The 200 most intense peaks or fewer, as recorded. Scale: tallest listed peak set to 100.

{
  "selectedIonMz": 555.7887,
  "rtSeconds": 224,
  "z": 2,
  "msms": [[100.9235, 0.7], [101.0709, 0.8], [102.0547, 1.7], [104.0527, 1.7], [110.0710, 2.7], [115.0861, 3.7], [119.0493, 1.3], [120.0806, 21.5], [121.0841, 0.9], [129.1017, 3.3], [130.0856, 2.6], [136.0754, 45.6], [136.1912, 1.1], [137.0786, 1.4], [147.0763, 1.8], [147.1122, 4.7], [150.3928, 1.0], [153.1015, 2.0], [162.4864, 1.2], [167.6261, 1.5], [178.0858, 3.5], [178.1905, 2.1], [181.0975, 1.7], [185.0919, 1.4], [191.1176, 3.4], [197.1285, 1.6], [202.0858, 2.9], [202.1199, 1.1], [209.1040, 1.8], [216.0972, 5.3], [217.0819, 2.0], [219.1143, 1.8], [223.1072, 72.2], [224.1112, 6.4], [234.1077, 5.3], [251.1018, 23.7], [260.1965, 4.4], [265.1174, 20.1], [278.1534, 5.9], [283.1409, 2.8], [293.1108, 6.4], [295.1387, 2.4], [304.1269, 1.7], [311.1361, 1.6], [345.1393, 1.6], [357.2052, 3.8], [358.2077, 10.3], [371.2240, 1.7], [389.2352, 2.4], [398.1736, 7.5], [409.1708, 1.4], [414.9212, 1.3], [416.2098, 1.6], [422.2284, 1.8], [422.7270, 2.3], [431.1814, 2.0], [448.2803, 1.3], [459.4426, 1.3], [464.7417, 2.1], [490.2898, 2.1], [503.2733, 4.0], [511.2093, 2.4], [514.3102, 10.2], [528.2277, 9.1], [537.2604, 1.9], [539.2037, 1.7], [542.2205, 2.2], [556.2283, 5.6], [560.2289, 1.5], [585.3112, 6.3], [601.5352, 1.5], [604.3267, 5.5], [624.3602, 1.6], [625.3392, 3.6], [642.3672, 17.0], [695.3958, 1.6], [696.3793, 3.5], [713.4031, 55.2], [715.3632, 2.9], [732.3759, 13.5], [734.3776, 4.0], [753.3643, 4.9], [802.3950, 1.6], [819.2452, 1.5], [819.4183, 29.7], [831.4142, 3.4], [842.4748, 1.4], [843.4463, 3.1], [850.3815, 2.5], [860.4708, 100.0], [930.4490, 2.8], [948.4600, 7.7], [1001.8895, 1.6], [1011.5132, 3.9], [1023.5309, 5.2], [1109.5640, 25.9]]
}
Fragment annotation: 147.11 y1, 358.21 y4, 514.31 y5, 642.37 y6, 713.40 y7, 357.21 y7 2+, 860.47 y8, 1023.53 y9, 251.10 b2, 398.17 b3, 753.36 b6, 129.10 y1-H2O, 130.09 y1-NH3, 625.34 y6-NH3, 696.38 y7-NH3, 843.45 y8-NH3, 422.23 y8-NH3 2+, 223.11 a2, 191.12 int. FA-CO, 219.11 int. FA, 283.14 int. YF-CO, 311.14 int. YF, 503.27 int. FAQR, 101.07 immonium Q, 120.08 immonium F, 136.08 immonium Y, 121.08 immonium F 13C, 137.08 immonium Y 13C, 224.11 a2 13C
Rank 1: SYFAQRPGGK, 0.99
Modified residues: none
Error: +0.9 ppm
Share of listed intensity explained: 62%
Bonds covered: 7 of 9
Residues whose order the peaks leave open: P7-G9

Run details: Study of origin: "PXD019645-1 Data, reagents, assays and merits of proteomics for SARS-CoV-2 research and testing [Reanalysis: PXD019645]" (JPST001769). Proteolysis was carried out with trypsin. The instrument in this experiment was Orbitrap Fusion Lumos.